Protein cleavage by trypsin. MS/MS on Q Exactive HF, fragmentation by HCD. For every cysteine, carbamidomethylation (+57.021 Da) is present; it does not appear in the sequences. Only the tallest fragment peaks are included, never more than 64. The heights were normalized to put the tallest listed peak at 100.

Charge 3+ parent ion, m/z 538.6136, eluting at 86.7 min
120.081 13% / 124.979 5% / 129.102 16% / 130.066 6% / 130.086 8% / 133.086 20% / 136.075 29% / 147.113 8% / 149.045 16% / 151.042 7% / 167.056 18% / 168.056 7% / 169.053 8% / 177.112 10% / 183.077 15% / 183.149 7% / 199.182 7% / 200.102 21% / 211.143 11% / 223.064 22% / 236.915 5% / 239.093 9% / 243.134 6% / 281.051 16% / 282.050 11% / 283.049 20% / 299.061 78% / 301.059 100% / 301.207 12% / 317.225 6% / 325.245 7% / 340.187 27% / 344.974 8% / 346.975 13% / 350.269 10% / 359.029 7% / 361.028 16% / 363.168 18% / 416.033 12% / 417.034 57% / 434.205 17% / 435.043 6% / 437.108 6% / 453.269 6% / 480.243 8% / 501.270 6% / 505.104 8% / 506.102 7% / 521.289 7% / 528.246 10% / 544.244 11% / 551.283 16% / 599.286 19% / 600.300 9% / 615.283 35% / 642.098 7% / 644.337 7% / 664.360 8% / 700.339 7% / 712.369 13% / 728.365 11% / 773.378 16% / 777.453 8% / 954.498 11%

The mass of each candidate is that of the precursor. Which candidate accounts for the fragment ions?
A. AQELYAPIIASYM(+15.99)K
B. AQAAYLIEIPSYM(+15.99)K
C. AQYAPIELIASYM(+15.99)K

C, which is AQYAPIELIASYM(+15.99)K.

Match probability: 99%
Peaks accounted for:
y1-H2O+ 129.102
y1-NH3+ 130.086
imm. Y 136.075
y1+ 147.113
b2-NH3+ 183.077
b2+ 200.102
int PIE 340.187
b3+ 363.168
b4+ 434.205
int PIEL 453.269
y4-CH4SO+ 480.243
y4+ 544.244
y5-CH4SO+ 551.283
y5+ 615.283
b6+ 644.337
y6+ 728.365
b7+ 773.378
y7-CH4SO+ 777.453